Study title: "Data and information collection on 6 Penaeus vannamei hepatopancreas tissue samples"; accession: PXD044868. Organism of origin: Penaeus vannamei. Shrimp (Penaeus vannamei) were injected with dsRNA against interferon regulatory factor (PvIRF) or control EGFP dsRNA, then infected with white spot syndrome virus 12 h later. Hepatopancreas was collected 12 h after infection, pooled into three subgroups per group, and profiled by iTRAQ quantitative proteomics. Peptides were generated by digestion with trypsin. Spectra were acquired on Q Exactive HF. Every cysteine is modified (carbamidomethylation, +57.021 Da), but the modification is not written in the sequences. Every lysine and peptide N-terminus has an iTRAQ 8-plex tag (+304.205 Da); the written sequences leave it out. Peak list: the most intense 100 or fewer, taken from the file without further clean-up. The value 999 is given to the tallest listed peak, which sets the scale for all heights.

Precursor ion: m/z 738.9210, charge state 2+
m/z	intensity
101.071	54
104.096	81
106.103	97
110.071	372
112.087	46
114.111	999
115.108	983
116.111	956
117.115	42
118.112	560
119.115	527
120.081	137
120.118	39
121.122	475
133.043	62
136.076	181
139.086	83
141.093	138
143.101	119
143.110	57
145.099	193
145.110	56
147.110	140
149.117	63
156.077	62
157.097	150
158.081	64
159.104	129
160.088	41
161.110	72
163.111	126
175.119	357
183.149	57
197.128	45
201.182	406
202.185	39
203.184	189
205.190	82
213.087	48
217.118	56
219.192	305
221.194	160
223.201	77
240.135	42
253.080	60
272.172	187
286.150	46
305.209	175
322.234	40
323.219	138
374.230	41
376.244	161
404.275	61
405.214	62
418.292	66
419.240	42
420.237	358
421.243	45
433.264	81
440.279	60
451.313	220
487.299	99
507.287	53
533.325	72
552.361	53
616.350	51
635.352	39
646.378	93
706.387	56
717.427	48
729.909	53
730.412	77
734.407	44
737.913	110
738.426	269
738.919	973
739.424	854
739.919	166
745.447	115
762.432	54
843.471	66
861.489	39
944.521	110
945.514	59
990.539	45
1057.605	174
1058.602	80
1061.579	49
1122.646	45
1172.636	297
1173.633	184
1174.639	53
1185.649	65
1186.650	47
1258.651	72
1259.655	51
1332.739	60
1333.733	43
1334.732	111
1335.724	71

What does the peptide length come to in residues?
10 residues in total.

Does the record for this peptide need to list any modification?
Nope.

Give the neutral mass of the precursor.
Mass (neutral) 1475.827 Da, computed as (m/z − 1.00728) × 2.

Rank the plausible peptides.
DLTQVEALQR, probability 0.99

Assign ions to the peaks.
175.119 = y1, 487.299 = y4, 616.350 = y5, 843.471 = y7, 944.521 = y8, 1057.605 = y9, 420.237 = b1, 533.325 = b2, 762.432 = b4, 861.489 = b5, 990.539 = b6, 1061.579 = b7, 286.150 = y2-NH3, 729.909 = p-H2O(2+), 730.412 = p-NH3(2+), 738.919 = p(2+), 101.071 = Q immonium, 112.087 = R-NH3 immonium, 114.111 = reporter ion, 115.108 = reporter ion, 116.111 = reporter ion, 117.115 = reporter ion, 118.112 = reporter ion, 119.115 = reporter ion, 120.118 = reporter ion, 121.122 = reporter ion, 421.243 = b1 13C, 739.424 = p(2+) 13C, 1058.602 = y9 13C

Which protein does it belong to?
Putative spectrin beta chain, non-erythrocytic 2 isoform X1 (C7M84_022168, A0A423U7J3), residues 2340 to 2349; it is shared, with other genes numbering 1.

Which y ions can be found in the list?
y1, y4, y5, y7, y8 and y9.